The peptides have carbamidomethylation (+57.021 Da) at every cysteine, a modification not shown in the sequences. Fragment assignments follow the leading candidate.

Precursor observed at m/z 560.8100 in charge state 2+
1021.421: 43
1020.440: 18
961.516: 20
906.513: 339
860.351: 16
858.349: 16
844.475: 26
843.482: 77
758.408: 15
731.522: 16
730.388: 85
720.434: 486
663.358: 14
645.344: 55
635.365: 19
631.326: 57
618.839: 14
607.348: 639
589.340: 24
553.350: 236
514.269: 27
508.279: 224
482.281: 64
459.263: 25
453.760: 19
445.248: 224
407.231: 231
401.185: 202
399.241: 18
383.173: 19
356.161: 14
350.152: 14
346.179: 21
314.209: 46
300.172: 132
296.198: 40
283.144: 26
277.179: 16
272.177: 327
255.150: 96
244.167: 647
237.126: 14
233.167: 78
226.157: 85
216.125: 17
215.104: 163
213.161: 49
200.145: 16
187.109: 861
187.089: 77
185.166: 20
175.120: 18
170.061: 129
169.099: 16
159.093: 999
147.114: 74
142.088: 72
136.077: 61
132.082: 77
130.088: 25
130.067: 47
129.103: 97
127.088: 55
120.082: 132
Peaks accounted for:
| m/z | ion |
|---|---|
| 147.11 | y1+ +K |
| 244.17 | y2+ +P |
| 407.23 | y3+ +Y |
| 508.28 | y4+ +T |
| 607.35 | y5+ +V |
| 720.43 | y6+ +I |
| 906.51 | y7+ +W |
| 453.76 | y7++ |
| 215.10 | b2+ +DV |
| 401.19 | b3+ +W |
| 514.27 | b4+ +I |
| 129.10 | y1-H2O+ |
| 130.09 | y1-NH3+ |
| 226.16 | y2-H2O+ |
| 589.34 | y5-H2O+ |
| 445.25 | y7-NH3++ |
| 383.17 | b3-H2O+ |
| 187.11 | a2+ |
| 185.17 | int IV-CO |
| 213.16 | int IV |
| 272.18 | int WI-CO |
| 296.20 | int IVT-H2O |
| 300.17 | int WI |
| 314.21 | int IVT |
| 399.24 | int VWI |
| 136.08 | immonium Y |
| 159.09 | immonium W |
Assignment: DVWIVTYPK
Match probability: 0.99
Modified residues: none; Molecular formula: C55H81N11O14; Monoisotopic mass: 1119.5964 Da; Precursor mass error: +8.0 ppm; Backbone bonds with an ion: 7 of 8; Source protein: Sulfotransferase 4A1 (SULT4A1, Q9BR01); Residues: 47-55; Neutral mass: 1119.605 Da

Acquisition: Organism(s): Homo sapiens. Peptides were fragmented with HCD.